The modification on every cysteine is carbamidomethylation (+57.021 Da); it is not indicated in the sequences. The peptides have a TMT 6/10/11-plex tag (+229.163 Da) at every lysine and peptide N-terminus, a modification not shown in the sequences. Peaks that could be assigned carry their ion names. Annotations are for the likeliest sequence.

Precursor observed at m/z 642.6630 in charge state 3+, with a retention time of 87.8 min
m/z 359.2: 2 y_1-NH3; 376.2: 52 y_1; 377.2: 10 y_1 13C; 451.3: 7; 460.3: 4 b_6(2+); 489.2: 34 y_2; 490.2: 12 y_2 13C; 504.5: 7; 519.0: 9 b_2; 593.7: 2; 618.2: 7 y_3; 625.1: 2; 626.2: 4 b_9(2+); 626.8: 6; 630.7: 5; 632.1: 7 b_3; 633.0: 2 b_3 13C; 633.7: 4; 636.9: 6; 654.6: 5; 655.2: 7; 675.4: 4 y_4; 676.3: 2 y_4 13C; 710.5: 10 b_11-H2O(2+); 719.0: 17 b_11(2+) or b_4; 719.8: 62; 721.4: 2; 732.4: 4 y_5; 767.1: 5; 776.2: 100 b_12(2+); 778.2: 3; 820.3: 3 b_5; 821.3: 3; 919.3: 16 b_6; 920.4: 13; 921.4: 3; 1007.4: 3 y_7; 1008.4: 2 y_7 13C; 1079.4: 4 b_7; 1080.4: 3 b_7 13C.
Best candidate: CELSTVCDGGELK
Certainty: 99%
Close rivals: -
Theoretical neutral mass: 1924.9640 Da | Error: +1.6 ppm | Explained intensity: 69% | Bonds covered: 10 of 12 | From protein: Diacylglycerol kinase gamma (Dgkg, Q91WG7) | Neutral mass: 1924.967 Da | Order not fixed by the main ion series: C1-E2, S4-T5

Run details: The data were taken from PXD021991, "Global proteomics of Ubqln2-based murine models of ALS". Species listed for the study: Homo sapiens and Mus musculus. The study asks how loss or mutation of the proteasome shuttle UBQLN2, linked to familial ALS/FTD, changes the proteome of mouse neural tissue. This dataset is one TMT10-plex of hippocampus from Ubqln2 knockout and wild-type littermate male mice. It was split into 12 high-pH reversed-phase fractions, each analysed by SPS-MS3. Experimental condition: material: hippocampus; tmt channels: Ubqln2 knockout and wild type littermates mixed; method: TMT10-plex SPS-MS3, Orbitrap Fusion; fraction: 10. Digestion was done with trypsin. The spectra were recorded with CID fragmentation. The fragment scans are low resolution (about ±0.5 m/z).